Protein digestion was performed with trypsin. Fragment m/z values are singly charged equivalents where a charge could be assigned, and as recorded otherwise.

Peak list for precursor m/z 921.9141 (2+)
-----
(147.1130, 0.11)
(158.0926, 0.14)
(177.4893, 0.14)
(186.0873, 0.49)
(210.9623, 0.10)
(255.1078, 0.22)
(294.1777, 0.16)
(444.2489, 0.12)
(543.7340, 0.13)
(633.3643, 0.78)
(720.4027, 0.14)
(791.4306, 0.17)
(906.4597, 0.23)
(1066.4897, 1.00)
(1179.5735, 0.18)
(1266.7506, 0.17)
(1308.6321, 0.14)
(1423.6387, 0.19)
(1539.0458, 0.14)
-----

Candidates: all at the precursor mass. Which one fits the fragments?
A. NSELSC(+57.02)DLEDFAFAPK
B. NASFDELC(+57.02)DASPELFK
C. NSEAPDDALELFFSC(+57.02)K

B, namely NASFDELC(+57.02)DASPELFK. Matched fragment ions of the b and y series: 1 for A, 10 for B and 1 for C.

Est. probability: 99%
Assigned peaks: 1066.4897 -> y9, 633.3643 -> y5, 186.0873 -> b2, 906.4597 -> y8, 255.1078 -> b3-H2O, 1423.6387 -> y12, 1179.5735 -> y10, 791.4306 -> y7, 294.1777 -> y2, 158.0926 -> a2, 720.4027 -> y6, 147.1130 -> y1